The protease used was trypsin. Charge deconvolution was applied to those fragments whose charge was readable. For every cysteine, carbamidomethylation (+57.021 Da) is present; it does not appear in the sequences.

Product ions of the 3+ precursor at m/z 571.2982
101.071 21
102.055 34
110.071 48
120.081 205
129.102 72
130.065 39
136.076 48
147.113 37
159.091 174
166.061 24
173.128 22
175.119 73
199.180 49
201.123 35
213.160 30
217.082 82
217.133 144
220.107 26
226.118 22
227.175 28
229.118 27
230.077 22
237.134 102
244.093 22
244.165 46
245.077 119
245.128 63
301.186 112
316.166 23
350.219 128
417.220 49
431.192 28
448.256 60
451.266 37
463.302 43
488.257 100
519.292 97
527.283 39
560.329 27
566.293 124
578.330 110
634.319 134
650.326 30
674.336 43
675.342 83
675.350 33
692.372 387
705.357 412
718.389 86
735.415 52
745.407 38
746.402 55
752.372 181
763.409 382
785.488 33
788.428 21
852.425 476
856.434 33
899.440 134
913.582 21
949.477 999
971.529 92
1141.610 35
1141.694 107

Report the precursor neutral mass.
Applying (m/z − 1.00728) × 3 yields 1710.873 Da.

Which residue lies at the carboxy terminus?
Lysine (K).

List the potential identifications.
VHLLDNAPFADAFGPK
Estimated confidence: 99%

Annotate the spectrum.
{"y9": 949.477, "y8": 852.425, "y7": 705.357, "b6": 692.372, "b7": 763.409, "Imm-F": 120.081, "PF-CO internal": 217.133, "y6": 634.319, "b3": 350.219, "y3": 301.186, "b5": 578.330, "b2": 237.134, "y5": 519.292, "y1-H2O": 129.102, "PF internal": 245.128, "y4": 448.256, "a7": 735.415, "LL-CO internal": 199.180, "Imm-H": 110.071, "y2": 244.165, "b4": 463.302, "y1": 147.113, "LD-CO internal": 201.123, "b6-NH3": 675.350, "LL internal": 227.175, "PFAD internal": 431.192, "LD internal": 229.118, "APF internal": 316.166, "DN internal": 230.077}

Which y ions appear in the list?
y1, y2, y3, y4, y5, y6, y7, y8 and y9.

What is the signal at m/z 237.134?
At m/z 237.134: b2, corresponding to the first 2 residues (VH), charge 1+.